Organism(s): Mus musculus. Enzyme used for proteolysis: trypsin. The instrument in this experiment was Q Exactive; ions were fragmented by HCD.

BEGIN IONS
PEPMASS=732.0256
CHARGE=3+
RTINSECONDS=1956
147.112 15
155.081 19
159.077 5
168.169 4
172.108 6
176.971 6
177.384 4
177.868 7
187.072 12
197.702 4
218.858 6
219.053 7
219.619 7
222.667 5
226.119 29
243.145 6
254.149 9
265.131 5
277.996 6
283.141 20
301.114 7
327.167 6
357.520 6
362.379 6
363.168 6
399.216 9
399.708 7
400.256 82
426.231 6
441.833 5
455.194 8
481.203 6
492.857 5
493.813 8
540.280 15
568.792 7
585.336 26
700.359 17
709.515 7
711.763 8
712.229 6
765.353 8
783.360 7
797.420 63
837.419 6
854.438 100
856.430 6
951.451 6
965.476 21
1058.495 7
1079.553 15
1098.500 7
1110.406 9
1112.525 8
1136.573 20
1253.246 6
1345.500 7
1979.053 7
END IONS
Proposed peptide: GENGPTGAVGFAGPQGPDGQPGVK
Chance of being right: 0.99
Close rivals: none in contention
Modifications: none | Mass error: +4.5 ppm | Intensity explained: 73% | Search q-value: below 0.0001 | Protein match: Collagen alpha-2(V) chain (Col5a2, Q3U962) | Residues: 835-858 | Protein's organism: Mus musculus | Neutral mass: 2193.055 Da | Order not fixed by the main ion series: G1-E2, G4-P5, T6-V9, G10-A12, P14-Q15, G19-Q20, P21-V23
Annotation: y1 at 147.11 | int(GP) at 155.08 | a2 at 159.08 | b2 at 187.07 | int(PQ) at 226.12 | int(PGV) at 254.15 | int(GPQ) at 283.14 | b3 at 301.11 | int(PTGA) at 327.17 | y8^2 at 399.22 | y4 at 400.26 | b5 at 455.19 | y11^2 at 540.28 | y12^2 at 568.79 | y6 at 585.34 | y7 at 700.36 | b9-18 at 765.35 | b9 at 783.36 | y8 at 797.42 | y9-17 at 837.42 | y9 at 854.44 | y10-17 at 965.48 | b12 at 1058.50 | y11 at 1079.55 | b13-17 at 1098.50 | y12 at 1136.57